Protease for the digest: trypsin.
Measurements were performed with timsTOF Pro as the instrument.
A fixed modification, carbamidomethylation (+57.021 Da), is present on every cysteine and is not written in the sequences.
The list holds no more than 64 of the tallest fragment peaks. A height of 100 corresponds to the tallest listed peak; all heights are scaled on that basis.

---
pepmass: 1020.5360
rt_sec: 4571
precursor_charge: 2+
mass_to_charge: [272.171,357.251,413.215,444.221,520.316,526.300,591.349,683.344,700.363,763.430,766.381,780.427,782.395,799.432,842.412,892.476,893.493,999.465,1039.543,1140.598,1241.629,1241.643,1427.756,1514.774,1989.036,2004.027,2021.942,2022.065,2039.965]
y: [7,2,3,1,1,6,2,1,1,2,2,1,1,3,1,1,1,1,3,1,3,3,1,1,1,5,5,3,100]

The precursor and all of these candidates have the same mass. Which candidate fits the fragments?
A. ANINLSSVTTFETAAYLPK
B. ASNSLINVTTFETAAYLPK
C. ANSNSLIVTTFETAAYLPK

Answer: A (ANINLSSVTTFETAAYLPK). Match counts for b and y ions: 14 for A, 10 for B and 10 for C.

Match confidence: very strong, 99%
Matched peaks: 357.251 (y3) | 413.215 (b4) | 520.316 (y4) | 526.300 (b5) | 591.349 (y5) | 683.344 (b7-NH3) | 700.363 (b7) | 763.430 (y7) | 782.395 (b8-NH3) | 799.432 (b8) | 892.476 (y8) | 1039.543 (y9) | 1140.598 (y10) | 1241.643 (y11) | 1427.756 (y13) | 1514.774 (y14)